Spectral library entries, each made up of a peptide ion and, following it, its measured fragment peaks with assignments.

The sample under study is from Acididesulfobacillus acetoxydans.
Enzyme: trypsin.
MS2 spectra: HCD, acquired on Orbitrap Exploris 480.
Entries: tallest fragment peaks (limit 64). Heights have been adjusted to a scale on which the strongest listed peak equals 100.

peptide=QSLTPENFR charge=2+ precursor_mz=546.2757
101.071 ... 8 = a1 / 104.053 ... 27 / 110.071 ... 5 / 129.103 ... 49 / 130.087 ... 13 /
147.114 ... 25 / 168.076 ... 4 / 170.092 ... 5 / 171.076 ... 6 / 175.120 ... 10 = y1 /
188.103 ... 5 = a2 / 198.088 ... 15 = b2-H2O / 199.070 ... 4 = b2-NH3 / 201.069 ... 4 / 215.139 ... 6 = LT internal /
216.099 ... 9 = b2 / 219.079 ... 7 / 226.120 ... 8 / 242.186 ... 4 / 244.131 ... 7 /
247.073 ... 5 / 260.199 ... 24 / 294.145 ... 4 / 311.172 ... 9 = b3-H2O / 329.183 ... 4 = b3 /
331.669 ... 20 = y5++ / 332.166 ... 5 / 371.230 ... 8 / 382.187 ... 4 = y6++ / 389.237 ... 6 /
394.206 ... 4 / 412.220 ... 4 = b4-H2O / 413.204 ... 12 = b4-NH3 / 414.245 ... 6 / 422.764 ... 13 /
436.227 ... 7 = y3 / 457.226 ... 4 / 480.278 ... 14 / 490.201 ... 10 / 502.326 ... 8 /
524.248 ... 5 / 528.269 ... 11 / 537.276 ... 46 = precursor-H2O++ / 565.269 ... 6 = y4 / 585.318 ... 6 /
589.259 ... 6 / 601.393 ... 8 / 645.289 ... 5 = y5-NH3 / 662.329 ... 100 = y5 / 702.344 ... 5 /
716.426 ... 27 / 719.344 ... 5 / 727.340 ... 4 / 763.380 ... 31 = y6 / 831.401 ... 8 /
832.393 ... 7 / 844.523 ... 15 / 845.539 ... 9 / 876.462 ... 32 = y7 / 945.466 ... 4 = y8-H2O /
959.549 ... 20 / 961.535 ... 4 / 963.499 ... 12 = y8 / 964.480 ... 4
Confidence: 90%

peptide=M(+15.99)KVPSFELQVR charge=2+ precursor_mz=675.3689
108.395 ... 2 / 110.072 ... 4 / 120.082 ... 7 = Imm-F / 123.284 ... 3 / 129.103 ... 17 /
131.119 ... 26 / 131.130 ... 2 / 136.077 ... 5 / 141.103 ... 2 / 147.113 ... 3 /
159.093 ... 3 / 171.114 ... 2 / 175.120 ... 6 = y1 / 184.109 ... 3 / 208.098 ... 4 /
212.140 ... 7 = b2-CH4SO / 214.156 ... 3 / 219.150 ... 8 / 225.125 ... 13 / 242.120 ... 3 /
242.151 ... 58 / 247.146 ... 5 / 248.140 ... 3 / 256.167 ... 3 / 266.151 ... 2 /
276.138 ... 21 = b2 / 289.165 ... 2 / 293.199 ... 3 / 311.210 ... 8 = b3-CH4SO / 347.211 ... 3 = a3 /
357.194 ... 4 = b3-H2O / 358.180 ... 2 = b3-NH3 / 360.201 ... 6 / 372.194 ... 2 / 375.147 ... 3 /
375.207 ... 29 = b3 / 389.220 ... 15 / 488.276 ... 3 / 488.767 ... 2 / 489.247 ... 3 /
515.337 ... 2 = y4 / 603.285 ... 13 / 610.279 ... 7 / 648.331 ... 2 / 649.329 ... 3 /
666.351 ... 2 / 693.375 ... 4 / 734.328 ... 23 / 791.431 ... 2 / 845.363 ... 5 /
846.345 ... 2 / 863.371 ... 53 / 863.583 ... 2 / 878.478 ... 3 = y7 / 920.500 ... 3 /
958.498 ... 2 = y8-NH3 / 962.441 ... 38 / 975.530 ... 66 = y8 / 993.476 ... 3 / 1074.603 ... 11 = y9 /
1092.486 ... 4 / 1109.510 ... 100 / 1220.546 ... 8 / 1237.530 ... 2
Confidence: 99%

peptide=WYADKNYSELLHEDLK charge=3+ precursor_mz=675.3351
110.072 ... 26 = Imm-H / 129.103 ... 62 = y1-H2O / 130.067 ... 13 / 130.087 ... 18 = y1-NH3 / 132.081 ... 21 /
136.076 ... 32 = Imm-Y / 147.114 ... 46 = y1 / 156.082 ... 10 / 158.061 ... 11 / 159.092 ... 100 = Imm-W /
170.061 ... 22 / 242.188 ... 11 = y2-H2O / 244.130 ... 8 = DK internal / 250.123 ... 16 / 260.198 ... 100 = y2 /
277.134 ... 9 / 293.129 ... 10 / 305.130 ... 38 / 321.170 ... 9 = y5++ / 322.157 ... 82 = a2 /
333.124 ... 12 / 350.151 ... 21 = b2 / 375.226 ... 12 = y3 / 377.712 ... 7 = y6++ / 382.138 ... 28 = HED internal /
429.210 ... 7 = ADKN internal / 432.248 ... 7 / 434.253 ... 7 = y7++ / 495.222 ... 19 = LHED internal / 504.270 ... 23 = y4 /
592.273 ... 12 / 608.304 ... 11 / 623.320 ... 7 = y5-H2O / 641.328 ... 64 = y5 / 669.662 ... 16 = precursor-NH3+++ /
681.346 ... 7 / 708.328 ... 13 / 744.888 ... 17 = y12++ / 754.414 ... 37 = y6 / 755.432 ... 13 /
761.336 ... 14 = b6-NH3 / 789.861 ... 14 / 802.407 ... 13 = y13++ / 802.906 ... 16 = y13++ M+1 / 824.382 ... 8 /
829.411 ... 15 = y14-NH3++ / 837.925 ... 50 = y14++ / 867.498 ... 25 = y7 / 874.389 ... 34 = b14-NH3++ / 882.906 ... 34 = b14++ /
910.949 ... 8 = y15-NH3++ / 919.459 ... 33 = y15++ / 924.393 ... 8 = b7-NH3 / 925.434 ... 7 / 939.449 ... 7 = b15++ /
987.452 ... 8 / 996.542 ... 14 = y8 / 1083.574 ... 32 = y9 / 1101.495 ... 10 / 1140.475 ... 11 = b9-NH3 /
1157.486 ... 9 / 1246.638 ... 19 = y10 / 1360.683 ... 16 = y11 / 1415.650 ... 9
Confidence: 99%